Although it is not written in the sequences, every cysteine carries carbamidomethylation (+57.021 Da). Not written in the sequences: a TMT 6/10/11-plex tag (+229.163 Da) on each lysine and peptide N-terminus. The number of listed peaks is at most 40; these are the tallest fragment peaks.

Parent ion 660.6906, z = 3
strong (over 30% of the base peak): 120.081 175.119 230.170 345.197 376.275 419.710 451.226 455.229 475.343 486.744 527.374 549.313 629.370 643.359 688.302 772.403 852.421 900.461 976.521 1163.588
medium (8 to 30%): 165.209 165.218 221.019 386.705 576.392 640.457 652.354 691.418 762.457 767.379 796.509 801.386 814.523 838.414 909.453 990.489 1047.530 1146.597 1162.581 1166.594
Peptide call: VMGPM[Oxidation]GTAVEADTVK [tentative, 50%]; else VM[Oxidation]GPMGTAVEADTVK [tentative, 40%]
The fragments leave the site open.
Protein: Thiamine-binding protein (DQK91_14970, A0A6P1ZE65)
Taxon: Oceanidesulfovibrio marinus
Precursor neutral mass: 1979.050 Da
What each peak is, taking the likeliest candidate: {"whole tag": 230.170, "y(1)": 376.275, "y(2)": 475.343, "y(3)": 576.392, "y(4)": 691.418, "y(5)": 762.457, "b(8)": 990.489}

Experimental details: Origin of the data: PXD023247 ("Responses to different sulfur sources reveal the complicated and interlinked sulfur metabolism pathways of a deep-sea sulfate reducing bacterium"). The sample was prepared from Oceanidesulfovibrio marinus. Sample conditions: run type: fraction series; strain: CS1; material: cells. The proteins had been digested by trypsin. MS2 spectra: HCD, acquired on Q Exactive Plus.